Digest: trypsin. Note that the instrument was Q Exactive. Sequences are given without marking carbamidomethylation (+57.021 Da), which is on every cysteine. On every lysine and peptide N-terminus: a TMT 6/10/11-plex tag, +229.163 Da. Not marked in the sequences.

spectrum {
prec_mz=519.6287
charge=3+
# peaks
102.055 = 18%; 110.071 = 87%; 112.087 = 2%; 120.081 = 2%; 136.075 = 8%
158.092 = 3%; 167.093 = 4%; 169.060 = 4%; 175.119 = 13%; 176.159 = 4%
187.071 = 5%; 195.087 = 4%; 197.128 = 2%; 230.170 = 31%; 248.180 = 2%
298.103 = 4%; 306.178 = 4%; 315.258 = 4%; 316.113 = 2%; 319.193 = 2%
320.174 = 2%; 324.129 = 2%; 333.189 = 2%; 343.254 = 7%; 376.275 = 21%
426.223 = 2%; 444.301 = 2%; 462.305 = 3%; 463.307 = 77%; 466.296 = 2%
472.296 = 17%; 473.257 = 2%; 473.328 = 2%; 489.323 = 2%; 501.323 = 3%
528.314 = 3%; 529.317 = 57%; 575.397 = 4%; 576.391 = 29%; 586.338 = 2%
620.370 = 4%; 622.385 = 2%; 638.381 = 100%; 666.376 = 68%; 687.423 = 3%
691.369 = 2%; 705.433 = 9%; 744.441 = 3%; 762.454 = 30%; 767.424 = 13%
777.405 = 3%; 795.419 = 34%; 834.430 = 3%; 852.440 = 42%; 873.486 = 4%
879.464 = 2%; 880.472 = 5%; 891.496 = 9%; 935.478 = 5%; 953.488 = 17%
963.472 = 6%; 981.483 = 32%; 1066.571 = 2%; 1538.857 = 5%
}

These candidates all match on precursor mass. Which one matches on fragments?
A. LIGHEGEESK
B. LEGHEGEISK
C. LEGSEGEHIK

(B)

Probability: 0.99
Peaks accounted for: [(102.06, "Imm-E"), (110.07, "Imm-H"), (167.09, "internal GH-28"), (169.06, "internal EG-18"), (187.07, "internal EG"), (195.09, "internal GH"), (230.17, "cleaved tag"), (298.10, "internal EGE-18"), (315.26, "a1"), (316.11, "internal EGE"), (324.13, "internal EGH"), (343.25, "b1"), (376.28, "y1"), (444.30, "a2"), (463.31, "y2"), (472.30, "b2"), (501.32, "a3"), (529.32, "b3"), (576.39, "y3"), (638.38, "a4"), (666.38, "b4"), (687.42, "y4-18"), (705.43, "y4"), (744.44, "y5-18"), (762.45, "y5"), (767.42, "a5"), (777.41, "b5-18"), (795.42, "b5"), (834.43, "b6-18"), (852.44, "b6"), (873.49, "y6-18"), (891.50, "y6"), (953.49, "a7"), (963.47, "b7-18"), (981.48, "b7")]